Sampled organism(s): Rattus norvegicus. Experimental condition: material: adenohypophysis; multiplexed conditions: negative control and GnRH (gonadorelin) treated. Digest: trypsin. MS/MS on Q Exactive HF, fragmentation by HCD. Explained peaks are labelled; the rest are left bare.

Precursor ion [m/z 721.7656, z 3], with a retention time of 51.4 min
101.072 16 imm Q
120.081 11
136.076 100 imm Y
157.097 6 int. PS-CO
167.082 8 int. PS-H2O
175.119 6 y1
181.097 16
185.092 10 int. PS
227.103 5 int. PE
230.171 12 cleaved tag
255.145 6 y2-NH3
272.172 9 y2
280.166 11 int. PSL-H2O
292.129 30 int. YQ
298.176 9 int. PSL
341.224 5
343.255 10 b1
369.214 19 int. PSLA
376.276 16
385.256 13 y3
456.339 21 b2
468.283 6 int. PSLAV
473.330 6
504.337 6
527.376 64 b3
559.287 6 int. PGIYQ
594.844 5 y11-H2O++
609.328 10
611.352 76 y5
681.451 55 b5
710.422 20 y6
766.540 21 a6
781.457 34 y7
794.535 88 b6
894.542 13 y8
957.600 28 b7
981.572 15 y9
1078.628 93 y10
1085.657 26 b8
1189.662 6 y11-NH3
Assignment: (tmt)-LLAPGIYQPSLAVPELPR
Estimated confidence: confident
Bonds covered: 15 of 17 | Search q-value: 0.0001 | Neutral mass: 2162.275 Da | Residues whose order the peaks leave open: P4-G5, P14-E15